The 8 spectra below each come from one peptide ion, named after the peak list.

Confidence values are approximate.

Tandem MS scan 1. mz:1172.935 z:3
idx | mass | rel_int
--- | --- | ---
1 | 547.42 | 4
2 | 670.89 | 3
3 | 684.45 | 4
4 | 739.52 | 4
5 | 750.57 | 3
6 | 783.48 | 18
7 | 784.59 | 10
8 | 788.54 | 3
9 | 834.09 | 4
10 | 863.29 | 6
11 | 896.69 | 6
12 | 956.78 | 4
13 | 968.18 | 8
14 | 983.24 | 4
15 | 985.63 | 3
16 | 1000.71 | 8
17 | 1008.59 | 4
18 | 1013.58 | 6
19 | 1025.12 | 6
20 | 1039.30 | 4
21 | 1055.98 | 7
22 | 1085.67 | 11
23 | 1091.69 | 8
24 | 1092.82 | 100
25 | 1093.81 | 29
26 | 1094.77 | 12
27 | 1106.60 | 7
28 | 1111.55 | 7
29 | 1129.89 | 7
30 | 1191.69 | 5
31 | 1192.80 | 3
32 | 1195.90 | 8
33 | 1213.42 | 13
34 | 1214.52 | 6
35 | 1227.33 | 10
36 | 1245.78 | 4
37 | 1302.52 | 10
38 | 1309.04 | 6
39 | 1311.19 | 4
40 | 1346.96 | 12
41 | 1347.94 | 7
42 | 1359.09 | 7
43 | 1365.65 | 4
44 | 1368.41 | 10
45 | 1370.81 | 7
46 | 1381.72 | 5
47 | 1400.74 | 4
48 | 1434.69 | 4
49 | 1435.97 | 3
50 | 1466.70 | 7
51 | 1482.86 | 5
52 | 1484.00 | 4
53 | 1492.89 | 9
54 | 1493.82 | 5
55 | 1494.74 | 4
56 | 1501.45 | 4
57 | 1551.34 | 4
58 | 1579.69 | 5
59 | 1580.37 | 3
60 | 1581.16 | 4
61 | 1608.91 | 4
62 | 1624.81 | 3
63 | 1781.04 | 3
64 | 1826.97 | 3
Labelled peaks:
mz,ion
783.48,y7
784.59,y7 iso1
896.69,y8
956.78,b16++
1000.71,y18++
1092.82,y10
1093.81,y10 iso1
1191.69,y11
1192.80,y11 iso1
1213.42,b21++
1302.52,b23-H2O++
1311.19,b23++
1370.81,b12
1435.97,y13
1492.89,y14
1493.82,y14 iso1
1579.69,y28++
ID: MDLPESQDNLNLFK[+8.0142]EEIGEDVPVIPVSTITR[+10.0083]
Match confidence: probable, 90%
Not ruled out: none
Modified residues: a heavy SILAC label on K14 and a heavy SILAC label on R31; Chemical formula: C141[13C]12H248N32[15N]6O53S; Cleavages seen: 10 of 30

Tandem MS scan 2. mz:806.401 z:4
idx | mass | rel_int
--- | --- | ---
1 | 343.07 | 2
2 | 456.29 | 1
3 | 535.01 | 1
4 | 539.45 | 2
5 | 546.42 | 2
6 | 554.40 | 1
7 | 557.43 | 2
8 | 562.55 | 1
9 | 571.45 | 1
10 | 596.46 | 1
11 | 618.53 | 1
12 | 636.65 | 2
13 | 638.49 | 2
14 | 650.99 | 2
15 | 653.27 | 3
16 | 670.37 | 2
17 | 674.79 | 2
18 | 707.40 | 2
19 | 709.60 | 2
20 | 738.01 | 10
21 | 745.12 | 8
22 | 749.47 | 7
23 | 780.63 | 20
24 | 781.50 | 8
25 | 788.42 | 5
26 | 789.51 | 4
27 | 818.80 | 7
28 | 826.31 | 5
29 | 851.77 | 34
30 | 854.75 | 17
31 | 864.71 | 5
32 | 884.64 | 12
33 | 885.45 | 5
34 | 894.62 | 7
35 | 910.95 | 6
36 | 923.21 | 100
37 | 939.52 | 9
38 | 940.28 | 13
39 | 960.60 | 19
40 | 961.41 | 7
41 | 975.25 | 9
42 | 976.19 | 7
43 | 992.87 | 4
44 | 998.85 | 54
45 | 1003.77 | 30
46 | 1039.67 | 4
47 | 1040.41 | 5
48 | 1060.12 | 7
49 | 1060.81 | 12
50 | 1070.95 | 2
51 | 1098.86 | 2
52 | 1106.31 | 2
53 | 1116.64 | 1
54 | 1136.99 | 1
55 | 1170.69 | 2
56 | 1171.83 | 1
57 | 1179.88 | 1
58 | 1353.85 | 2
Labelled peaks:
mz,ion
343.07,b3
653.27,b6-NH3
670.37,b6
707.40,y7-H2O
738.01,y20+++
780.63,y21+++
851.77,y23+++
884.64,y24+++
923.21,y25+++
960.60,y26+++
975.25,y18++
998.85,y27+++
1106.31,y20++
ID: DLNIDVVLEC[+57.0215]TGFYTDKDKAQAHIEAGAK at M+1
Match confidence: probable, 90%
Not ruled out: none
Modified residues: carbamidomethylation on C10; Chemical formula: C140H221N37O48S; Cleavages seen: 8 of 28

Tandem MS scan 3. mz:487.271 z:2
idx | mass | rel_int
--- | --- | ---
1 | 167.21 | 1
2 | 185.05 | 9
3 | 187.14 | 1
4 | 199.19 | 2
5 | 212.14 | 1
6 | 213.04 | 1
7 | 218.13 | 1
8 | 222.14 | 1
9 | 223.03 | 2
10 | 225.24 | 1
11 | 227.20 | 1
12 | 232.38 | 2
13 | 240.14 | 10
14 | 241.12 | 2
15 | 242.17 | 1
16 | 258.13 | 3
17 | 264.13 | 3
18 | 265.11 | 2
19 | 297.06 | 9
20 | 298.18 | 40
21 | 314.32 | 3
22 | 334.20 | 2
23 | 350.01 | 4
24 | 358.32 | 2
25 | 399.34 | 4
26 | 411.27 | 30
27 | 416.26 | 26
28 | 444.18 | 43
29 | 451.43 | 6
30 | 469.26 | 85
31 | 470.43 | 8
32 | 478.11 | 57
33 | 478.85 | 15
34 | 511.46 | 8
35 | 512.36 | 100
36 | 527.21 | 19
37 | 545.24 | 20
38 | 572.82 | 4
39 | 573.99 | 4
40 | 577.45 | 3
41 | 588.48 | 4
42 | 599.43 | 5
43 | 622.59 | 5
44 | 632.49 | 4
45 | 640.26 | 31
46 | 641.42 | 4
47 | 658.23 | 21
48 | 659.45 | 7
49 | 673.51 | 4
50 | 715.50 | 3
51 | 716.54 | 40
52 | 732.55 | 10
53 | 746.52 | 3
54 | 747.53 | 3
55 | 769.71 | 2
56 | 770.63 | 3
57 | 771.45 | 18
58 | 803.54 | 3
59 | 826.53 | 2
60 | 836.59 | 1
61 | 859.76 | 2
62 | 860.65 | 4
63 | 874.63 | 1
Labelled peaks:
mz,ion
185.05,y1
240.14,b2-H2O
258.13,b2
297.06,b3-H2O
298.18,y2
411.27,y3
444.18,b4-H2O
478.11,parent-H2O++
512.36,y4
545.24,b5-H2O
658.23,b6-H2O
716.54,y6
771.45,b7-H2O
ID: EQGFTILR[+10.0083]
Match confidence: confident, 99%
Not ruled out: none
Modified residues: a heavy SILAC label on R8; Chemical formula: C37[13C]6H70N8[15N]4O13; Cleavages seen: 5 of 7

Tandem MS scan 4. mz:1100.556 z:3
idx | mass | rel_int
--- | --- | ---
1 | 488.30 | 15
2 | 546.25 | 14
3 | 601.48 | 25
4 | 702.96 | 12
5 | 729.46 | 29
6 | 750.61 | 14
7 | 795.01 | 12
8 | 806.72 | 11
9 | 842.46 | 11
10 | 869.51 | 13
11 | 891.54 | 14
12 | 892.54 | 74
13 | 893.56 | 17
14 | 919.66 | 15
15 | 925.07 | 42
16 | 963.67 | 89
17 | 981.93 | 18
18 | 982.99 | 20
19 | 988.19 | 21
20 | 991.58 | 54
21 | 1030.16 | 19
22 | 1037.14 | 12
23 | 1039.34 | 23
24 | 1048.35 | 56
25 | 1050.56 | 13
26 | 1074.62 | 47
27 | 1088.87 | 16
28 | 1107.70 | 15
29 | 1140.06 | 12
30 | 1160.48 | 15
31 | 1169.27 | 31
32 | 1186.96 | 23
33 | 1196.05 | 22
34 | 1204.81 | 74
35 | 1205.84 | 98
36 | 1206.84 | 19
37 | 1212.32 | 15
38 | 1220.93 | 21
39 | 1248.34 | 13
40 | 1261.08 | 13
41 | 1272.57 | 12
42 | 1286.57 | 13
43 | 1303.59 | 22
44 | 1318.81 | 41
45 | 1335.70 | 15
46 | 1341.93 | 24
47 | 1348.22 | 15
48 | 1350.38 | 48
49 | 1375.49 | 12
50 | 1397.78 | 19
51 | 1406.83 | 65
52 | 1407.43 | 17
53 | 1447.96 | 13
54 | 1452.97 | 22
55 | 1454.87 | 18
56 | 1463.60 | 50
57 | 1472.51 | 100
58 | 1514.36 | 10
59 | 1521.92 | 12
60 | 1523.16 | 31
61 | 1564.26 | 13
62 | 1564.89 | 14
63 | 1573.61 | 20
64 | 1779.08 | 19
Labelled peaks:
mz,ion
488.30,y4
601.48,y5
729.46,y6
869.51,b17++
892.54,y7
893.56,y7 iso1
919.66,b9-H2O
963.67,y8
981.93,y26+++
991.58,b19++
1039.34,b20-H2O++
1048.35,b20++
1074.62,y9-H2O
1107.70,b11
1169.27,b22++
1204.81,b23++
1205.84,y10
1206.84,y10 iso1
1220.93,b12
1286.57,b24++
1318.81,y11
1335.70,b13
1350.38,b25++
1397.78,b26-H2O++
1406.83,b26++
1447.96,y12
1472.51,b27++
1521.92,b15
1523.16,b28++
1564.26,y28++ or b29-H2O++
1573.61,b29++
1779.08,y15
ID: ATNALK[+8.0142]ESNGLIDSVTDDEILEAYQLMTTK[+8.0142]
Match confidence: confident, 99%
Not ruled out: none
Modified residues: a heavy SILAC label on K6 and a heavy SILAC label on K30; Chemical formula: C128[13C]12H231N31[15N]4O53S; Cleavages seen: 17 of 29

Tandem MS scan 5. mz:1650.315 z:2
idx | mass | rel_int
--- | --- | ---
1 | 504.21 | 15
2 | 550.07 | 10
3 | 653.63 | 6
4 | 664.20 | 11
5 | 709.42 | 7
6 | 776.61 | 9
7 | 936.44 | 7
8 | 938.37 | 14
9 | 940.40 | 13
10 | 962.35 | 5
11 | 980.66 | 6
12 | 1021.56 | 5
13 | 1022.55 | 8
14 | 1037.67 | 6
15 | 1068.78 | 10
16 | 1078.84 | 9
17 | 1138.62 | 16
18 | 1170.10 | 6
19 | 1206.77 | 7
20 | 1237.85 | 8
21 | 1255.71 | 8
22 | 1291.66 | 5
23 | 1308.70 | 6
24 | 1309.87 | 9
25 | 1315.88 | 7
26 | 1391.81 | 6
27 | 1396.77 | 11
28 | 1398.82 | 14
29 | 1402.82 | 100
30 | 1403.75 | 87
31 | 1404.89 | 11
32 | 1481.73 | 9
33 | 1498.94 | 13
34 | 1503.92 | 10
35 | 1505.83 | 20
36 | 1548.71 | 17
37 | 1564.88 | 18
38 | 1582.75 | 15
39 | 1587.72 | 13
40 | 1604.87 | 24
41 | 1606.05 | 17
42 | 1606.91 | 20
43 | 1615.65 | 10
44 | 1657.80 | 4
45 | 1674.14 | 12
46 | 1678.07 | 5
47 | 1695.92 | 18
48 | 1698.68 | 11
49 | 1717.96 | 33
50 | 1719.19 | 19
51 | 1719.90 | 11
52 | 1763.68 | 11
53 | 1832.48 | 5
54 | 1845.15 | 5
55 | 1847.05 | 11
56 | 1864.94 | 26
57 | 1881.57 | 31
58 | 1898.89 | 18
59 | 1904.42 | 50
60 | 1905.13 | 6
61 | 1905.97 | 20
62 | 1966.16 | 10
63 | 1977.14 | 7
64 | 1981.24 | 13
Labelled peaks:
mz,ion
940.40,b8
962.35,y7-NH3
1068.78,b9
1308.70,b12-NH3
1396.77,b13
1402.82,y11
1403.75,y11 iso1
1503.92,y12
1564.88,b14-H2O
1582.75,b14
1604.87,y13
1606.05,y13 iso1
1678.07,b15-H2O
1695.92,b15
1717.96,y14
1977.14,b18-H2O
ID: IIDELNNQQADAAWITTPLNVYYFTGYR[+10.0083]
Match confidence: probable, 90%
Not ruled out: none
Modified residues: a heavy SILAC label on R28; Chemical formula: C145[13C]6H221N33[15N]4O46; Cleavages seen: 7 of 27

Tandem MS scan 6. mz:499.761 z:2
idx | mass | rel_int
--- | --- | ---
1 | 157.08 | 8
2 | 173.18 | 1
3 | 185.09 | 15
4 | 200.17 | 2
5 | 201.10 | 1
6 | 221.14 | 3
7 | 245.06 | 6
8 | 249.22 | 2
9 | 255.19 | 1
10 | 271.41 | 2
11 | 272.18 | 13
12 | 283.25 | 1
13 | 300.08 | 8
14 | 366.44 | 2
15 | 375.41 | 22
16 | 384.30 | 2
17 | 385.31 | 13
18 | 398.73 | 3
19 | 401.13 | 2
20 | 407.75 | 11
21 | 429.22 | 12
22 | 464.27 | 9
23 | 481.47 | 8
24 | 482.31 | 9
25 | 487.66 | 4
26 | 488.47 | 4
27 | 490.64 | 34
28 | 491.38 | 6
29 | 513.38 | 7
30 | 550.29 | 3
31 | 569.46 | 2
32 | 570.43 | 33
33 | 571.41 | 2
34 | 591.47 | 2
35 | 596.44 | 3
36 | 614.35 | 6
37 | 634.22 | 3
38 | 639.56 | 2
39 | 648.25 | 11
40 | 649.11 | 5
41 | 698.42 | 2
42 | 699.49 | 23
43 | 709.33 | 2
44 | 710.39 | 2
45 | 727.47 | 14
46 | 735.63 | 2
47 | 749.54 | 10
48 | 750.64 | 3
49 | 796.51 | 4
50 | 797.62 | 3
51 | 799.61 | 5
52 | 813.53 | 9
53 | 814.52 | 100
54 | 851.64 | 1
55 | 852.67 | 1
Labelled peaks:
mz,ion
185.09,y1 or b2
272.18,y2 or a3
300.08,b3
385.31,y3
407.75,y7++
429.22,b4
464.27,y8++
490.64,parent-H2O++
513.38,y4
570.43,y5
571.41,y5 iso1
596.44,b6-H2O
614.35,b6
699.49,y6
709.33,b7-H2O
710.39,b7-NH3
727.47,b7
814.52,y7
ID: ALDEGQISR[+10.0083]
Match confidence: confident, 99%
Not ruled out: none
Modified residues: a heavy SILAC label on R9; Chemical formula: C34[13C]6H69N9[15N]4O16; Cleavages seen: 7 of 8

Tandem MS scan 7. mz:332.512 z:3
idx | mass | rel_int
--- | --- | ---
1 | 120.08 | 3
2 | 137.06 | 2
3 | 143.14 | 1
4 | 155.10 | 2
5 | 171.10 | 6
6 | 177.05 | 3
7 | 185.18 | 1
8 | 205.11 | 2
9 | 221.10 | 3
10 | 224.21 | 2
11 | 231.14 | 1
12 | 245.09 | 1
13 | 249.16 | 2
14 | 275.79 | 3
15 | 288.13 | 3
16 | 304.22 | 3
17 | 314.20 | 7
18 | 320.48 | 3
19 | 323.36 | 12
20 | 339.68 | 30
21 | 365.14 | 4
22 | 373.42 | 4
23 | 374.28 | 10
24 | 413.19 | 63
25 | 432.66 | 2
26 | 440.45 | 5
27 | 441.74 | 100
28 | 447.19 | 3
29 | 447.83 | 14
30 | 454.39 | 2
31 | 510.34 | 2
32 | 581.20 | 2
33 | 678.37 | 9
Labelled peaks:
mz,ion
120.08,F immonium
171.10,b2
224.21,y2-H2O
339.68,y6++
373.42,y3
413.19,y7++
441.74,y8++
510.34,y4
678.37,y6
ID: LGFPAHMSK[+8.0142]
Match confidence: confident, 99%
Not ruled out: none
Modified residues: a heavy SILAC label on K9; Chemical formula: C39[13C]6H70N10[15N]2O11S; Cleavages seen: 5 of 8

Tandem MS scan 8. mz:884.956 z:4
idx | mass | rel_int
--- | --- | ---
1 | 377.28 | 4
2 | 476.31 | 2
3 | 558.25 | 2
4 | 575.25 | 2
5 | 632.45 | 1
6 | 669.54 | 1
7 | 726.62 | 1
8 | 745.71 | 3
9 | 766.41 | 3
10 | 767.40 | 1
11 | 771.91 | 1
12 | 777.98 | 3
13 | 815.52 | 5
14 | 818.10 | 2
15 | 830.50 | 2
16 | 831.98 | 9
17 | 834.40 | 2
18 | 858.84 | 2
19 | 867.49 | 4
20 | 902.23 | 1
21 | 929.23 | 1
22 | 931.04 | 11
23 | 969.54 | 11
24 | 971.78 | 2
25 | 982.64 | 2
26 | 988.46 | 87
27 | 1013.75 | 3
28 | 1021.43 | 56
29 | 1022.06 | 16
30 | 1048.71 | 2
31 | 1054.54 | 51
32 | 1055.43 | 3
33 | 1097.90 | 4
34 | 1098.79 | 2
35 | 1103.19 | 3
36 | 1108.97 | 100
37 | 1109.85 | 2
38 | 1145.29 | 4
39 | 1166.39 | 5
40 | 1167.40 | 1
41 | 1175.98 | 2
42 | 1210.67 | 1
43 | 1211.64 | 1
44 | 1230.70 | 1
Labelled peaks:
mz,ion
377.28,b3
476.31,b4
745.71,y21+++
777.98,y22+++
815.52,y23+++
931.04,y26+++
969.54,y27+++
988.46,y28+++
1013.75,y19++
1021.43,y29+++
1054.54,y30+++
1108.97,y31+++
1145.29,b22-H2O++
1166.39,y22++
ID: NVYVVGDC[+57.0215]ADLPHAPSAQLAEVQGDQIADVLK[+8.0142]K[+8.0142]
Match confidence: probable, 90%
Not ruled out: none
Modified residues: carbamidomethylation on C8, a heavy SILAC label on K32 and a heavy SILAC label on K33; Chemical formula: C141[13C]12H246N38[15N]4O51S; Cleavages seen: 10 of 32

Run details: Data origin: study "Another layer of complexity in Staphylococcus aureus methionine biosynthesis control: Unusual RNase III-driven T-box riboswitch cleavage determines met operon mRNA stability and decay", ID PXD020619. Origin (species): Staphylococcus aureus subsp. aureus str. Newman. Digestion protease: trypsin. Expect fragment mass errors of up to 0.5 m/z.